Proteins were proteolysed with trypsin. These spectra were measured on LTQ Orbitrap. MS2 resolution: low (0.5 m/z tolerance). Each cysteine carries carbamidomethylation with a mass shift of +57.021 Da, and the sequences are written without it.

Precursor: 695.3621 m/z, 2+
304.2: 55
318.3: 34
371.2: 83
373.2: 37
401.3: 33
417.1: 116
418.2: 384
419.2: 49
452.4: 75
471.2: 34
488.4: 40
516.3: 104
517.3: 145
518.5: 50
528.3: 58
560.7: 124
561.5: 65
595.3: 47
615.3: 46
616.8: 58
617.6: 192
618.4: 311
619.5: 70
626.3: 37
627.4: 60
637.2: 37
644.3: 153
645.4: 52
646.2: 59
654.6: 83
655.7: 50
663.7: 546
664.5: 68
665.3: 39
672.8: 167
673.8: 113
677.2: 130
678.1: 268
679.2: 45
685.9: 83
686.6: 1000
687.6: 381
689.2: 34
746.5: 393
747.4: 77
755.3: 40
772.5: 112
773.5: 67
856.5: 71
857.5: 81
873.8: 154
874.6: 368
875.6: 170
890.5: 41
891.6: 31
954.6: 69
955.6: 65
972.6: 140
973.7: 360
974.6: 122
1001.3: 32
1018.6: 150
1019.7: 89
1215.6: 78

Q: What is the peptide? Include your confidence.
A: VGLM[+15.9949]VQQTVNER
Probability: 99%
Close rivals: none in contention

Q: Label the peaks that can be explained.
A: parent-H2O++ = 686.6, y6 = 746.5, y3 = 418.2, y7 = 874.6, y8 = 973.7, y5 = 618.4, y10++ = 617.6, y7 13C = 875.6, b6 = 644.3, y4 = 517.3, b9 = 972.6, y9++ = 560.7, y8 13C = 974.6, b4 = 417.1, b7 = 772.5, b5 = 516.3, y7-NH3 = 857.5, y6 13C = 747.4, y5 13C = 619.5, b9-H2O = 954.6, b7 13C = 773.5, b6-NH3 = 627.4, y2 = 304.2, b6 13C = 645.4, y4 13C = 518.5, y3 13C = 419.2, a5 = 488.4, b6-H2O = 626.3, y3-NH3 = 401.3